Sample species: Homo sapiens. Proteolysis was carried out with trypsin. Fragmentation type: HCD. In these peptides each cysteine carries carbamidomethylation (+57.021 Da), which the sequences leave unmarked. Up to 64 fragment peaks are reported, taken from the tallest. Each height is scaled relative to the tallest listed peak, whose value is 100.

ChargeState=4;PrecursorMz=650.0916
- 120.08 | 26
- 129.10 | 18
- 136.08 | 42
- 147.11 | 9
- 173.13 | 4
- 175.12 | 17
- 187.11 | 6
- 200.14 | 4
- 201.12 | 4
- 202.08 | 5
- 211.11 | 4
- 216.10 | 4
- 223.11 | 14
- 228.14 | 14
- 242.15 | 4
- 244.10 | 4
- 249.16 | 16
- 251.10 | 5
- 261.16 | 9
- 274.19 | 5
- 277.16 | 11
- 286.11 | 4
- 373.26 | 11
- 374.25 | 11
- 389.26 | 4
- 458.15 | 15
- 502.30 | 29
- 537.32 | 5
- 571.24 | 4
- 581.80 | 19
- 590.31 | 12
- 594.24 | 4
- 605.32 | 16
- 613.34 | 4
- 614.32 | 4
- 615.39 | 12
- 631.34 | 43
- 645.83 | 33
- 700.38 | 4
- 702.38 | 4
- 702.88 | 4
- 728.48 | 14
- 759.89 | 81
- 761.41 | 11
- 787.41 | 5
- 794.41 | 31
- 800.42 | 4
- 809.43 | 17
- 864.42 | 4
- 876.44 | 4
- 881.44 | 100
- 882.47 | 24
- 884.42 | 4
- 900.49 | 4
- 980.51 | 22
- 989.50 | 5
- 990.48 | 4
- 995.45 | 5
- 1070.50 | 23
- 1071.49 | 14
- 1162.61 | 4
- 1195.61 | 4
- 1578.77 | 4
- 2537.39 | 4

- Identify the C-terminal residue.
  Arginine, written R.

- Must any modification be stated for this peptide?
  None.

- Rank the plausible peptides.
  YLAKHSSIFDQLDVVSYEEVVR (very high, 99%)

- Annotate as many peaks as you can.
  m/z 120.08: immonium F
m/z 136.08: immonium Y
m/z 173.13: int(SI-CO)
m/z 175.12: y1
m/z 187.11: int(VS)
m/z 200.14: int(AK)
m/z 201.12: int(SI)
m/z 216.10: int(DQ-CO)
m/z 223.11: int(SY-CO)
m/z 242.15: int(QL)
m/z 244.10: int(DQ)
m/z 249.16: a2
m/z 251.10: int(SY)
m/z 274.19: y2
m/z 277.16: b2
m/z 373.26: y3
m/z 502.30: y4
m/z 581.80: b10^2
m/z 614.32: y5-NH3
m/z 631.34: y5
m/z 645.83: b11^2
m/z 700.38: b6
m/z 702.38: b12^2
m/z 702.88: b12^2 13C
m/z 759.89: b13^2
m/z 787.41: b7
m/z 794.41: y6
m/z 800.42: b14-H2O^2
m/z 809.43: b14^2
m/z 864.42: y7-NH3
m/z 881.44: y7
m/z 900.49: b8
m/z 980.51: y8

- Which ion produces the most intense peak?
  You are looking at y7 at m/z 881.44, which corresponds to the last 7 residues (SYEEVVR), charge 1+.

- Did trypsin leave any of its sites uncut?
  Cleavage was missed after K4, for a total of 1.

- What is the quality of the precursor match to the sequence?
  The mass error is +7.7 ppm, as the calculated m/z is 650.0866.

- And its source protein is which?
  55 kDa erythrocyte membrane protein (MPP1, Q00013), residues 255 to 276.